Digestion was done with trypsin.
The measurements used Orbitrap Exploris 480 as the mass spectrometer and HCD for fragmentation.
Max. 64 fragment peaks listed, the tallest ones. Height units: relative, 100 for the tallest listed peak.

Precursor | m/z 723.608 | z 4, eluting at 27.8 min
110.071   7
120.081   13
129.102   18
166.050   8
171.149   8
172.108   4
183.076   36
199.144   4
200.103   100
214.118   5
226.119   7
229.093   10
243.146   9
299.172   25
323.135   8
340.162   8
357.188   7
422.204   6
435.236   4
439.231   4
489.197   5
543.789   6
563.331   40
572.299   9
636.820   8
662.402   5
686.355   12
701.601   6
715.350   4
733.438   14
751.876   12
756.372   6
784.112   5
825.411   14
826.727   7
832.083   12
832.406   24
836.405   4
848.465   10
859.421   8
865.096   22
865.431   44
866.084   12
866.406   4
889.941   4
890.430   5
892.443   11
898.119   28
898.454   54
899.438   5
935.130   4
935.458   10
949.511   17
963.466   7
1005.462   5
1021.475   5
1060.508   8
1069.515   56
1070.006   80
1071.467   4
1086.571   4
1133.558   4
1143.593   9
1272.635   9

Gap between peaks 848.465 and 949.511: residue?
The separation is 101.046, consistent with threonine (T) at residue mass 101.048.

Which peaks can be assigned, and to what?
563.33 -> y(4), 662.40 -> y(5), 733.44 -> y(6), 848.47 -> y(7), 949.51 -> y(8), 1086.57 -> y(9), 543.79 -> y(9) 2+, 1143.59 -> y(10), 572.30 -> y(10) 2+, 1272.64 -> y(11), 636.82 -> y(11) 2+, 686.36 -> y(12) 2+, 751.88 -> y(13) 2+, 825.41 -> y(14) 2+, 963.47 -> y(16) 2+, 1069.52 -> y(18) 2+, 1133.56 -> y(19) 2+, 865.10 -> y(22) 3+, 898.12 -> y(23) 3+, 200.10 -> b(2), 299.17 -> b(3), 129.10 -> y(1)-H2O, 1060.51 -> y(18)-H2O 2+, 183.08 -> b(2)-NH3, 866.41 -> b(15)-NH3 2+, 172.11 -> a(2), 171.15 -> internal-VV-CO, 199.14 -> internal-VV, 214.12 -> internal-VN, 229.09 -> internal-NN, 243.15 -> internal-NK, 357.19 -> internal-NNK, 489.20 -> internal-PDFE, 110.07 -> immonium H, 120.08 -> immonium F, 865.43 -> y(22) 3+ 13C, 898.45 -> y(23) 3+ 13C

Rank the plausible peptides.
AQVVNNKPDFEFMVEGHTDAVPYRK
Match probability: 99%

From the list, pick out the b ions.
b2 and b3.